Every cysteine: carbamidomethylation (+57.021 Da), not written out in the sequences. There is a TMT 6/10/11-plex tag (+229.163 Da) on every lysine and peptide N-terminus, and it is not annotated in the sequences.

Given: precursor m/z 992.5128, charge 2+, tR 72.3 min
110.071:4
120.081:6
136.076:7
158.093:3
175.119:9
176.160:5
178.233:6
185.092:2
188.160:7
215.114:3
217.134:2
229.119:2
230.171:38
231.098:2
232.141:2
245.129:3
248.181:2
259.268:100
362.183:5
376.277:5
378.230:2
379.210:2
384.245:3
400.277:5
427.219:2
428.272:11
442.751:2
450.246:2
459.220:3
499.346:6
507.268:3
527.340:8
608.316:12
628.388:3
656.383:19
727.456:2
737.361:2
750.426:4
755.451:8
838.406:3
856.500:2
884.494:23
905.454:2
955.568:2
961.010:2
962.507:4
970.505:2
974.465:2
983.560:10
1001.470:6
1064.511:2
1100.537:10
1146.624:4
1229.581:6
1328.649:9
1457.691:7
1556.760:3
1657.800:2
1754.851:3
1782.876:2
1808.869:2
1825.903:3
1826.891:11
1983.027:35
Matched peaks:
120.081: imm(F)
136.076: imm(Y)
158.093: y1-NH3
175.119: y1
215.114: y2-NH3
229.119: internal VE
230.171: whole tag
231.098: internal TE
232.141: y2
362.183: y3-NH3
379.210: y3
400.277: a2
428.272: b2
450.246: y4
499.346: a3
507.268: y5
527.340: b3
608.316: y6
628.388: a4
656.383: b4
727.456: a5
737.361: y7
755.451: b5
838.406: y8
856.500: a6
884.494: b6
955.568: a7
983.560: b7
1001.470: y9
1100.537: y10
1146.624: b8
1229.581: y11
1328.649: y12
1457.691: y13
1556.760: y14
1657.800: y15
Sequence: PTVEVEVYTETGAFGR 0.99
Formula: C86[13C]4H139N20[15N]O29
Intensity explained: 53%
Termini: one end was not made by the enzyme

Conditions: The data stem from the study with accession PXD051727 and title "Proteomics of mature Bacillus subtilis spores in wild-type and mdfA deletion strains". Sample species: Bacillus subtilis PY79. Recorded for this sample: strain: PY79; material: mature spores; extract: high pH reversed-phase peptide fraction; fraction: 2. The digest was prepared with trypsin. Analysis was carried out on Orbitrap Fusion.